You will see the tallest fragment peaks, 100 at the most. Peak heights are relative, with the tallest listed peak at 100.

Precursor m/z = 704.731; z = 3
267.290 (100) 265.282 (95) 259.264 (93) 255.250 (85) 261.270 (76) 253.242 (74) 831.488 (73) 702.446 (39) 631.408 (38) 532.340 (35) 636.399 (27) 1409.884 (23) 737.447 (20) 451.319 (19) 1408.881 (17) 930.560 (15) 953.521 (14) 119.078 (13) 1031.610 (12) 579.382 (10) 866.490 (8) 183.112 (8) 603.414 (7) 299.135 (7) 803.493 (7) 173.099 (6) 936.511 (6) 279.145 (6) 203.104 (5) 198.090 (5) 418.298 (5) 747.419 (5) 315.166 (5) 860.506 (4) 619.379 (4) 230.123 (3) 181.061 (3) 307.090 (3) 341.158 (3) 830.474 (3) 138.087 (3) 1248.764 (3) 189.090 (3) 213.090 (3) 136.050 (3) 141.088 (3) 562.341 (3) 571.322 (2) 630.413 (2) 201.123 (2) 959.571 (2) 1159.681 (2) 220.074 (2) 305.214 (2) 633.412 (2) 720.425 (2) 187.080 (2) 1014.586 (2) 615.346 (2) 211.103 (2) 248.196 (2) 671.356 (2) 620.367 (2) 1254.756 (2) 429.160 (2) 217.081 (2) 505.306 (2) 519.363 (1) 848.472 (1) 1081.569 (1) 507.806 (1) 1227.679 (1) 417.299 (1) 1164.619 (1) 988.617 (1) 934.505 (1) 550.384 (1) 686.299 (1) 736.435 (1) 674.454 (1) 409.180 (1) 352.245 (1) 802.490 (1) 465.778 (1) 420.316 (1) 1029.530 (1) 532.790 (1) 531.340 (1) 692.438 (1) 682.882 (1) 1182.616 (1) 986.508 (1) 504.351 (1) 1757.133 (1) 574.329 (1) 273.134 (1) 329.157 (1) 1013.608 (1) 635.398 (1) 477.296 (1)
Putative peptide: (+304.21)-LNVAEVTQSETGQK(+304.21) (99%)
Share of listed intensity explained: 32%
Cleavages seen: 13 of 13
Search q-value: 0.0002
Residues the ladder does not order: none
Annotated peaks: 305.21: whole tag, 418.30: b1, 451.32: y1, 504.35: a2, 532.34: b2, 579.38: y2, 603.41: a3, 619.38: y3-NH3, 631.41: b3, 636.40: y3, 674.45: a4, 702.45: b4, 720.43: y4-NH3, 737.45: y4, 803.49: a5, 831.49: b5, 848.47: y5-H2O, 866.49: y5, 930.56: b6, 953.52: y6, 1014.59: b7-NH3, 1031.61: b7, 1164.62: y8-H2O

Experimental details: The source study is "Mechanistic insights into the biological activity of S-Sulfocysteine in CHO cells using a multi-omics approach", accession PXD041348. Species: Cricetulus griseus. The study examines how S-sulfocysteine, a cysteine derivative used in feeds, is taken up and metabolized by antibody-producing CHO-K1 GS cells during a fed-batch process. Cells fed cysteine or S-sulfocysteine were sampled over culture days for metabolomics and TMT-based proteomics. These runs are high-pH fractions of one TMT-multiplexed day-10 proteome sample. Sample conditions: run type: fraction series; strain: CHO-K1 GS; material: cells; extract: tryptic peptides, high pH reversed-phase fraction; fraction: fraction 2. Protease: trypsin. Measured on timsTOF Pro.